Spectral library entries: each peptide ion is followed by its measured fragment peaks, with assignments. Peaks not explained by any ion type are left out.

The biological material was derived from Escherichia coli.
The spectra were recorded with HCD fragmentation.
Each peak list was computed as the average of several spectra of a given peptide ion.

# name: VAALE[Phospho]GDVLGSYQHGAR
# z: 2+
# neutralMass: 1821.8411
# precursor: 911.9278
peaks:
136.076=12 <imm Y>
143.118=15 <a2>
157.133=16 <int(AL-CO)>
171.112=58 <b2>
175.118=19 <y1>
185.128=15 <int(AL)>
242.149=95 <b3>
303.177=17 <y3>
327.237=16 <a4>
355.233=13 <b4>
440.233=24 <y4>
568.294=15 <y5>
731.354=16 <y6>
818.391=20 <y7>
875.409=100 <y8>
988.492=78 <y9>
1087.555=32 <y10>
1259.610=59 <y12>
Assignment confidence: 99%